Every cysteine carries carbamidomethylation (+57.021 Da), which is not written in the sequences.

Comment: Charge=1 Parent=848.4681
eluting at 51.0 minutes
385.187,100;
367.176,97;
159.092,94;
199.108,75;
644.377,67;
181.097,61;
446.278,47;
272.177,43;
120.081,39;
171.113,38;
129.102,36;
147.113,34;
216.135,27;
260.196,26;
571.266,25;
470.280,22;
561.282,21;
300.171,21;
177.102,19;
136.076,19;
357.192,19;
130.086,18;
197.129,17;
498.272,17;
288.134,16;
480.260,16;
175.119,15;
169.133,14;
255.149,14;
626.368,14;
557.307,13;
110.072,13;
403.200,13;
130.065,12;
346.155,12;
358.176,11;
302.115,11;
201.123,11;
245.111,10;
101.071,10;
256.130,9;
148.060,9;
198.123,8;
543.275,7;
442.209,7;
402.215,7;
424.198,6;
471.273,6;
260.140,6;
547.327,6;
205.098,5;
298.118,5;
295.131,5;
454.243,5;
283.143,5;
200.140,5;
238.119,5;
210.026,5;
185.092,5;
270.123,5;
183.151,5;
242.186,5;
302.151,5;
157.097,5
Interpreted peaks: 385.187 b4-H2O, 159.092 immonium W, 644.377 y5, 446.278 y3, 120.081 immonium F, 129.102 y1-H2O, 147.113 y1, 260.196 y2, 571.266 b5-H2O, 177.102 a2, 498.272 int. PTWL, 626.368 y5-H2O, 403.200 b4, 547.327 y4, 205.098 b2, 242.186 y2-H2O, 302.151 b3
Interpretation: GFPTWLK
Posterior probability: 99%
Other possibilities: n/a
Formula: C43H61N9O9 | Precursor mass error: +1.9 ppm | Explained intensity: 42%

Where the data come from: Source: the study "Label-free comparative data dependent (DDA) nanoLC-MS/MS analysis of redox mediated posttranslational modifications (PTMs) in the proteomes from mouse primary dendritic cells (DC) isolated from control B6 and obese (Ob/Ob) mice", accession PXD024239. Sample species: Mus musculus. Splenic dendritic cells (Flt3-L expanded) lysed; reduced (TCEP), alkylated (iodoacetamide), digested with Lys-C, trypsin and Glu-C; C18 desalted. Easy nLC 1000, 120 min gradient, Q Exactive HF positive DDA top15 HCD; technical duplicates. Enzymatic digestion was performed using trypsin. Measurements were performed with Q Exactive HF as the instrument.